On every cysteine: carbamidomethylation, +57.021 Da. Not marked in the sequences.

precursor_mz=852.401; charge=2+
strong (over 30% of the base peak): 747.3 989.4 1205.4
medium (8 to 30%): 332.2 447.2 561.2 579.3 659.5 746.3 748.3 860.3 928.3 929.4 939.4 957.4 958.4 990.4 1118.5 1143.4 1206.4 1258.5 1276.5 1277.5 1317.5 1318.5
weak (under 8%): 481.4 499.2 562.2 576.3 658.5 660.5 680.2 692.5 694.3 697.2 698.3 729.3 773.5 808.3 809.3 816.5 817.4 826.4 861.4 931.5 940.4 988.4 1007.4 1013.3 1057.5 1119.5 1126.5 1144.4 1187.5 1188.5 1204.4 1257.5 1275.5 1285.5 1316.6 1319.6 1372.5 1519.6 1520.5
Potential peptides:
1. ALDQASEEIWNDFR[Label:13C(6)15N(4)] (prob. 99%)
Elemental formula: C68[13C]6H108N16[15N]4O26 | Explained intensity: 69% | Protein's organism: Homo sapiens
Peak assignments:
332.2 y2
447.2 y3
499.2 b5
561.2 y4
562.2 y4 M+1
697.2 b7-H2O
729.3 y5-H2O
747.3 y5
748.3 y5 M+1
826.4 b8-H2O
860.3 y6
861.4 y6 M+1
939.4 b9-H2O
957.4 b9
958.4 b9 M+1
989.4 y7
990.4 y7 M+1
1118.5 y8
1119.5 y8 M+1
1126.5 b10-NH3
1143.4 b10
1144.4 b10 M+1
1187.5 y9-H2O
1188.5 y9-NH3
1205.4 y9
1206.4 y9 M+1
1257.5 b11
1258.5 y10-H2O
1276.5 y10
1277.5 y10 M+1
1372.5 b12

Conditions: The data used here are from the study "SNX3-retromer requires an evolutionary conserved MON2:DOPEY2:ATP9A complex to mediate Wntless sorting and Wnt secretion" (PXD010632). The sample was sourced from Homo sapiens. The study identifies interaction partners of the retromer-associated sorting nexin SNX3 in human cells to understand how SNX3-retromer sorts the Wnt chaperone Wntless. GFP, GFP-SNX3 and GFP-SNX12 expressing RPE-1 cells were SILAC-labelled, immunoisolated with GFP traps, pooled and analysed together in one multiplexed LC-MS/MS dataset. The sample: strain: RPE-1; material: cell lysate; extract: GFP nanotrap immunoprecipitation; silac channels: GFP (light), GFP-SNX3 (medium), GFP-SNX12 (heavy). The digestion used trypsin. MS2 spectra: CID, acquired on LTQ Orbitrap Velos. Fragment m/z values are accurate only to about 0.5.